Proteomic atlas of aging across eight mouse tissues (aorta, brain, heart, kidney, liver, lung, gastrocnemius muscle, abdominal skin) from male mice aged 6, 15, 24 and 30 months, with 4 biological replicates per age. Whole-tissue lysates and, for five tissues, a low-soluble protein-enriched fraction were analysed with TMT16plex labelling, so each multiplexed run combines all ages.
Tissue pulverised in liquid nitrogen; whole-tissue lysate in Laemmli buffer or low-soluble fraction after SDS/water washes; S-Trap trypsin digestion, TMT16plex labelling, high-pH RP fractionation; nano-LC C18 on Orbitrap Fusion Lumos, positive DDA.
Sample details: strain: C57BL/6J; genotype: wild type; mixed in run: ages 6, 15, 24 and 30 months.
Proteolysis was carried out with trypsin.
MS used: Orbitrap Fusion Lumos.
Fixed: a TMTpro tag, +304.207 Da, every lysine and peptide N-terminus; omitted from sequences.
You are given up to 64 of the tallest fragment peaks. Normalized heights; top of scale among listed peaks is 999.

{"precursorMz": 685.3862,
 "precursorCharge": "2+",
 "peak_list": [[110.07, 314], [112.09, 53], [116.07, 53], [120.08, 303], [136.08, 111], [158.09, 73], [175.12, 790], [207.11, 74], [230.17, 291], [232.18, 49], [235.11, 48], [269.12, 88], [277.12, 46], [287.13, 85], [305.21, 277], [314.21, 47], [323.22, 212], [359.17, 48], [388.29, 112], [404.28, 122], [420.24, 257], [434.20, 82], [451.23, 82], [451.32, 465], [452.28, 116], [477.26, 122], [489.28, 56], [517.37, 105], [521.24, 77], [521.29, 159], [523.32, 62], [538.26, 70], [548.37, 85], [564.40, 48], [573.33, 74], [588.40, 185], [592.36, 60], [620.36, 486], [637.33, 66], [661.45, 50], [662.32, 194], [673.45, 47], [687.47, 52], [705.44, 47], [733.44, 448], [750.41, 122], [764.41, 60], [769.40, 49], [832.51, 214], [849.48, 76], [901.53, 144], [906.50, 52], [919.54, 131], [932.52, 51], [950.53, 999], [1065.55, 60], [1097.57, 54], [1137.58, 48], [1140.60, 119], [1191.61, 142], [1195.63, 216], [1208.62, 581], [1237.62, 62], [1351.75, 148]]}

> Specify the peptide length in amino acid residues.
Residues: 9.

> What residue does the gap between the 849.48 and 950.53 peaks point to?
The gap equals 101.05 and corresponds to threonine (T), which has a residue mass of 101.05.

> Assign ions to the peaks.
175.12 [y(1) +R] | 451.23 [y(3) +FE] | 538.26 [y(4) +S] | 637.33 [y(5) +V] | 750.41 [y(6) +L] | 849.48 [y(7) +V] | 950.53 [y(8) +T] | 420.24 [b(1) +D] | 521.29 [b(2) +T] | 620.36 [b(3) +V] | 733.44 [b(4) +L] | 832.51 [b(5) +V] | 919.54 [b(6) +S] | 158.09 [y(1)-17] | 287.13 [y(2)-17] | 434.20 [y(3)-17] | 521.24 [y(4)-17] | 932.52 [y(8)-18] | 901.53 [b(6)-18] | 592.36 [a(3)] | 705.44 [a(4)] | 207.11 [internal SF-28] | 235.11 [internal SF] | 277.12 [internal FE] | 314.21 [internal TVL] | 112.09 [Imm-R-17] | 120.08 [Imm-F] | 305.21 [tag ion]

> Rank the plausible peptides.
DTVLVSFER, probability 0.99

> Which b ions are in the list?
b1, b2, b3, b4, b5 and b6.

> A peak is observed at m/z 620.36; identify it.
The ion b(3) accounts for m/z 620.36: the first 3 residues (DTV), charge 1+.

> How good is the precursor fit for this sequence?
Calculation gives m/z 685.3860, hence an error of +0.3 ppm.